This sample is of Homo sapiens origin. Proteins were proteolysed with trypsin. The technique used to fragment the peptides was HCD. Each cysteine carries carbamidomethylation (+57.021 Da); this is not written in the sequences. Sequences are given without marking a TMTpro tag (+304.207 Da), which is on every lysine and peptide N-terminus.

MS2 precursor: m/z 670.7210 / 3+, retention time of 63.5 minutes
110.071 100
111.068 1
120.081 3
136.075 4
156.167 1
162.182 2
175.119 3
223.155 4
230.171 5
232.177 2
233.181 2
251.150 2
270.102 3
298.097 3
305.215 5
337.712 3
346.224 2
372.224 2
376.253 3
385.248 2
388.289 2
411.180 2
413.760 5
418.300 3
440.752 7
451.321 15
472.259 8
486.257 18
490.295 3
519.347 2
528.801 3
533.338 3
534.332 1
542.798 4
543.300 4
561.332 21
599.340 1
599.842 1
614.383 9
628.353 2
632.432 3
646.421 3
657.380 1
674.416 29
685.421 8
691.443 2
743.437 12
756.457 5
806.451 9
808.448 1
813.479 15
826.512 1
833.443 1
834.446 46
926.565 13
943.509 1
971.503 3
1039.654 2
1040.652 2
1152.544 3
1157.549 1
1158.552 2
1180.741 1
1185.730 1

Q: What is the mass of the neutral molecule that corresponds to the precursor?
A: It comes to 2009.141 Da, via (m/z − 1.00728) × 3.

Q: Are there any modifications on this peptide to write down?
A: The answer is no.

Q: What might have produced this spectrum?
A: AGGALCHILGAAYK
Confidence: 99%

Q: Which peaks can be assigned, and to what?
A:
| m/z | ion |
|---|---|
| 110.071 | imm(H) |
| 136.075 | imm(Y) |
| 223.155 | int. HI-CO |
| 251.150 | int. HI |
| 270.102 | int. CH-CO |
| 298.097 | int. CH |
| 305.215 | whole tag |
| 376.253 | b1 |
| 411.180 | int. LCH |
| 451.321 | y1 |
| 486.257 | b7++ |
| 490.295 | b3 |
| 533.338 | a4 |
| 542.798 | b8++ |
| 543.300 | b8++ isotope |
| 561.332 | b4 |
| 599.340 | b9++ |
| 599.842 | b9++ isotope |
| 614.383 | y2 |
| 646.421 | a5 |
| 674.416 | b5 |
| 685.421 | y3 |
| 756.457 | y4 |
| 806.451 | a6 |
| 813.479 | y5 |
| 834.446 | b6 |
| 926.565 | y6 |
| 943.509 | a7 |
| 971.503 | b7 |
| 1039.654 | y7 |
| 1040.652 | y7 isotope |

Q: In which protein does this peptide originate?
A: SWI/SNF complex subunit SMARCC1 (SMARCC1, Q92922), residues 114 to 127.

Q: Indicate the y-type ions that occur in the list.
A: y1, y2, y3, y4, y5, y6 and y7.

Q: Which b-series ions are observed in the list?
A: b1, b3, b4, b5, b6, b7, b8 and b9.

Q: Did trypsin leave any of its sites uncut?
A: Zero missed sites.